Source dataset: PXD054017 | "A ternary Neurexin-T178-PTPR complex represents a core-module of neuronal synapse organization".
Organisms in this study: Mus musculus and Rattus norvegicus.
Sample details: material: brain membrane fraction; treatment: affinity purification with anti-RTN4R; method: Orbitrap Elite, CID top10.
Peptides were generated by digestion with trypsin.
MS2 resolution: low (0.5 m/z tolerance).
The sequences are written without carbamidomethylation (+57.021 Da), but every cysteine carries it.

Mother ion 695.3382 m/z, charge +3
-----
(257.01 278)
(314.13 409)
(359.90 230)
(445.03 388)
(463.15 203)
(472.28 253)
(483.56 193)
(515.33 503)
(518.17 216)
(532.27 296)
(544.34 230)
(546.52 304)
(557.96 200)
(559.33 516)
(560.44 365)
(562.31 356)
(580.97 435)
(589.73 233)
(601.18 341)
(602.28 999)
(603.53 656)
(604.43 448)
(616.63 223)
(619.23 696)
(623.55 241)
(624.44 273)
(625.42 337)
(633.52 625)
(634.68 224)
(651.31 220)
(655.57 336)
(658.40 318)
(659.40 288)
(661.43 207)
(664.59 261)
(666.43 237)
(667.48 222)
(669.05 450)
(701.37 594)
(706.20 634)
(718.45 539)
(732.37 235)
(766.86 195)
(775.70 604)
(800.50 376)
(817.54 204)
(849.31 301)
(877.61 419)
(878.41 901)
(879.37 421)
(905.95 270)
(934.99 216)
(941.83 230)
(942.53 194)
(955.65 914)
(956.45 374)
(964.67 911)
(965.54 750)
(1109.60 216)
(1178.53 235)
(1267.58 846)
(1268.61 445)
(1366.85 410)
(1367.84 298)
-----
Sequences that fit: {"(+27.99)-GGGGGGFRGFSSGSAVVSGGSRR": "90%"}
PTMs: formylation on the N-terminus | Monoisotopic mass: 2082.9944 Da | Intensity explained: 36% | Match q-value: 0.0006
Identified fragments:
532.27 → y5
619.23 → y6
718.45 → y7
359.90 → y7^2
817.54 → y8
445.03 → y9^2
706.20 → y15^2
257.01 → b4
314.13 → b5
518.17 → b7
878.41 → b10
483.56 → b11^2
1109.60 → b13
1267.58 → b15
877.61 → b21^2
955.65 → b22^2
1178.53 → b14-18
589.73 → b14-18^2
905.95 → y19-17^2 or y19-18^2
879.37 → b10 iso1
1268.61 → b15 iso1